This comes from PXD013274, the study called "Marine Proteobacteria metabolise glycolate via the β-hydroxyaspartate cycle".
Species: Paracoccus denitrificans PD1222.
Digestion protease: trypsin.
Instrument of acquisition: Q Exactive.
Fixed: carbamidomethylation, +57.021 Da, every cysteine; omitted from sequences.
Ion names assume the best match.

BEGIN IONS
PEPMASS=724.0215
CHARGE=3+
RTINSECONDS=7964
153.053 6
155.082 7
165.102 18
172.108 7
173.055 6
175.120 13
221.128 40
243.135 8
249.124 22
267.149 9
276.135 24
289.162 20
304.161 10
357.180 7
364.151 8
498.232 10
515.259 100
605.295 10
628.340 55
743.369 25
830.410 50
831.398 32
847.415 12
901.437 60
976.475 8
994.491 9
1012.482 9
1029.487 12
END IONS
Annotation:
515.259 → y4+
901.437 → y8+
628.340 → y5+
830.410 → y7+
221.128 → a2+
743.369 → y6+
276.135 → FQ internal
249.124 → b2+
289.162 → y2+
175.120 → y1+
1029.487 → y9+
847.415 → b7+
498.232 → y4-NH3+
605.295 → b5+
994.491 → b8+
1012.482 → y9-NH3+
364.151 → b3+
976.475 → b8-H2O+
243.135 → LE internal
357.180 → DQL internal
Assignment: TFDQLLEFFQASDLPENR 0.99
Calculated monoisotopic mass: 2169.0378 Da
Error: +2.2 ppm
Backbone bonds with an ion: 13 of 17
From protein: Cobyrinic acid a,c-diamide synthase (Pden_0073, A1AY46)
Protein positions: 155-172
Protein's organism: Paracoccus denitrificans
Measured neutral mass: 2169.043 Da